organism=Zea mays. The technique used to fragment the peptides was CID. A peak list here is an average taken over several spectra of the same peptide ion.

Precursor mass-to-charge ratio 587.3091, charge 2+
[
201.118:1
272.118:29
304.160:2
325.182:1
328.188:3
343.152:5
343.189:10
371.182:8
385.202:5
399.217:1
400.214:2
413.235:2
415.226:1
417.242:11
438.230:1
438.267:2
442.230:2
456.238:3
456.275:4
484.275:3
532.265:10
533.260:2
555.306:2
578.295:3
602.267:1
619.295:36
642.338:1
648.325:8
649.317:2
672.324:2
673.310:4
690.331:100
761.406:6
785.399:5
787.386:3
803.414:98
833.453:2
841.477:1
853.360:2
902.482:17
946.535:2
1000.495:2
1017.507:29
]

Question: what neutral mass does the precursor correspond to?
A neutral mass of 1172.604 Da follows from (m/z − 1.00728) × 2.

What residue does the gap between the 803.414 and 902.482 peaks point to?
The residue matching the gap of 99.068 is valine (V), residue mass 99.068.

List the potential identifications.
GVDVLASDLER
Estimated confidence: 99%
Close rivals: none close

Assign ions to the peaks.
304.16 (y2), 417.24 (y3), 532.27 (y4), 619.30 (y5), 690.33 (y6), 803.41 (y7), 902.48 (y8), 1017.51 (y9), 272.12 (b3), 371.18 (b4), 484.28 (b5), 555.31 (b6), 642.34 (b7), 400.21 (y3-NH3), 602.27 (y5-NH3), 672.32 (y6-H2O), 673.31 (y6-NH3), 785.40 (y7-H2O), 343.19 (a4), 456.28 (a5), 578.30 (precursor-H2O²⁺), 399.22 (DVLA internal), 533.26 (y4 isotope)